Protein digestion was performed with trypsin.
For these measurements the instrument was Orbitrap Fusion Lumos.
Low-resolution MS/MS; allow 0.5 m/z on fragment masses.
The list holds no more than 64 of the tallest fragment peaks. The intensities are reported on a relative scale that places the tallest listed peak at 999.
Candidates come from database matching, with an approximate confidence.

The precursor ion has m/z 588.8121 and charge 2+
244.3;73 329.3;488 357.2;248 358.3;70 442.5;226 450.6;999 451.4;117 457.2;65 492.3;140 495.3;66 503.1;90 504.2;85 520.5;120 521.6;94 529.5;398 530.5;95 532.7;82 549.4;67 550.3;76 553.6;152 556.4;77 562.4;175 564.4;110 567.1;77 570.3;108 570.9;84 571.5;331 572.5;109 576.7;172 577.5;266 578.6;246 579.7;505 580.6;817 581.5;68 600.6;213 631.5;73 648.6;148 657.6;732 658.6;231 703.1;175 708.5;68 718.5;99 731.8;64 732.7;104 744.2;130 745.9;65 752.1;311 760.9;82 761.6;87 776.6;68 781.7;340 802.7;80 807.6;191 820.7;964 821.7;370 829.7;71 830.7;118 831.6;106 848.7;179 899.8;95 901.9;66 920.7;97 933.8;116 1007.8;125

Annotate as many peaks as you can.
442.5 is y4, 529.5 is y5 +S, 600.6 is y6 +A, 657.6 is y7 +G, 820.7 is y8 +Y, 933.8 is y9 +I, 244.3 is b2 +WG, 357.2 is b3 +I, 520.5 is b4 +Y, 577.5 is b5 +G, 648.6 is b6 +A, 848.7 is b8 +SL, 802.7 is y8-H2O, 631.5 is b6-NH3, 830.7 is b8-H2O, 549.4 is a5, 329.3 is y3 or a3, 579.7 is precursor-H2O 2+, 358.3 is b3 iso1, 530.5 is y5 iso1, 658.6 is y7 iso1, 821.7 is y8 iso1

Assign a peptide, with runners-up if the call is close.
WGIYGASLPGR
Confidence: 0.99

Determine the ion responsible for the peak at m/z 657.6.
m/z 657.6 corresponds to y7, i.e. the last 7 residues (GASLPGR), charge 1+.

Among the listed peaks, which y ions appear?
y4, y5, y6, y7, y8 and y9.

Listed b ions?
b2, b3, b4, b5, b6 and b8.

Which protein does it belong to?
AAA+ ATPase domain-containing protein (SELMODRAFT_426967, D8SY25), residues 747 to 757; number of other genes with the same peptide: 1.